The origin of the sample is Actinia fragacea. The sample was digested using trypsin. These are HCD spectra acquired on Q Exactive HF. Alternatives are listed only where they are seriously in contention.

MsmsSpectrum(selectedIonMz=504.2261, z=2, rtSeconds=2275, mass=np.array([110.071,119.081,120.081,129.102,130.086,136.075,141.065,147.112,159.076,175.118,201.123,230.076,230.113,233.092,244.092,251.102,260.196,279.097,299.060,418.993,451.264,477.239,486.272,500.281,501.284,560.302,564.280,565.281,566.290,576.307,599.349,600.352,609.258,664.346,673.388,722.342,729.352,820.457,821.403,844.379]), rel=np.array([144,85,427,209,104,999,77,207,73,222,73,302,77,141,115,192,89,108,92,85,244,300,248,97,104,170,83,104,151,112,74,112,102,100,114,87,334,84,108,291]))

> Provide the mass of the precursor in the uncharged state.
Evaluating 2 × (m/z − 1.00728) gives 1006.438 Da.

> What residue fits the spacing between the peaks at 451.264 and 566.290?
Observed 115.026, residue mass 115.027, matched to aspartate (D).

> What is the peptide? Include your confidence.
{"YDYDYLR": "99%"}

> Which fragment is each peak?
136.075 -> Imm-Y, 175.118 -> y1+, 251.102 -> a2+, 279.097 -> b2+, 451.264 -> y3+, 566.290 -> y4+, 729.352 -> y5+, 844.379 -> y6+
Likely also present: NEIHDIVLVGGSTR, 3+, precursor 503.94. Ions: 244.092 -> b2+, 477.239 -> y5+, 576.307 -> y6+, 609.258 -> b5+, 722.342 -> b6+